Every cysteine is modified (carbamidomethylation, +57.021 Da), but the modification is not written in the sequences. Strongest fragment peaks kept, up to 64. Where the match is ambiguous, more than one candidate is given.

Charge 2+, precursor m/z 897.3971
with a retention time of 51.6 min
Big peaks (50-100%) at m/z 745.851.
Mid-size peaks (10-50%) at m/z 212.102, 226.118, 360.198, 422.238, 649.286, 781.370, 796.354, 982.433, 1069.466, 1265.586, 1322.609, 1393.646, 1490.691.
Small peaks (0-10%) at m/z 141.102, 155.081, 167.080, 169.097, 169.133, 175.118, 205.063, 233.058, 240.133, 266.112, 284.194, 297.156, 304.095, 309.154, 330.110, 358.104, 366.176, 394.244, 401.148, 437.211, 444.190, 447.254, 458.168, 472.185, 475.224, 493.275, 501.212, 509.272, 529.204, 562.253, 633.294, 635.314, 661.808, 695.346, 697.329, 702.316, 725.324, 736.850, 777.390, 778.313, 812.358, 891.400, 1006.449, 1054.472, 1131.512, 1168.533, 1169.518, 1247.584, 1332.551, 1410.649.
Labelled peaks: 141.102 is internal AP-28; 155.081 is internal GP; 169.097 is internal AP; 175.118 is y1; 226.118 is internal PAG; 240.133 is internal APA; 297.156 is internal APAG; 360.198 is y3; 422.238 is internal PAGPV; 475.224 is y4; 509.272 is internal PAGPVS; 562.253 is y5; 633.294 is y11^2; 649.286 is y6; 661.808 is y12^2; 697.329 is y13^2; 736.850 is y14-18^2; 745.851 is y14^2; 781.370 is y15^2; 796.354 is y7; 982.433 is y8; 1069.466 is y9; 1168.533 is y10; 1247.584 is y11-18; 1265.586 is y11; 1322.609 is y12; 1393.646 is y13; 1490.691 is y14
Sequences that fit: {"ACAPAGPVSWFSSDGQR as its M+1 isotope": "strong, 90%"}
Calculated monoisotopic mass: 1791.7999 Da | Intensity explained: 76% | Cleavages seen: 14 of 16 | Taxon: Homo sapiens | Neutral mass: 1792.780 Da (M+1 peak)

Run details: The sample under study is from Homo sapiens. The protein sample was treated with trypsin for digestion. Method used for fragmentation: HCD.